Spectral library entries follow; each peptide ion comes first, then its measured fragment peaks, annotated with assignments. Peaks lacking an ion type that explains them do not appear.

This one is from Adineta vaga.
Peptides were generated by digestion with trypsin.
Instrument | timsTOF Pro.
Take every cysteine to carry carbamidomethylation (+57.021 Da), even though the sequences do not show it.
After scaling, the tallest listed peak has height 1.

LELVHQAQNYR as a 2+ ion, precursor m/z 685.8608
237.14 ... 0.05 <internal VH>, 243.13 ... 0.25 <b2>, 356.22 ... 0.25 <b3>
452.22 ... 0.06 <y3>, 458.72 ... 0.48 <y7++>, 479.26 ... 0.06 <internal ELVH>
508.26 ... 0.20 <y8++>, 564.35 ... 0.13 <a5>, 564.80 ... 0.38 <y9++>
580.29 ... 0.17 <y4>, 592.35 ... 0.25 <b5>, 620.32 ... 0.12 <y10-H2O++>
629.32 ... 0.14 <y10++>, 651.32 ... 0.60 <y5>, 677.35 ... 0.18 <p-NH3++>
720.40 ... 0.20 <b6>, 762.36 ... 0.14 <y6-NH3>, 779.38 ... 0.96 <y6>
791.45 ... 0.07 <b7>, 899.41 ... 0.05 <y7-NH3>, 916.44 ... 1.00 <y7>
1015.51 ... 0.31 <y8>, 1128.58 ... 0.12 <y9>
Probability: 0.99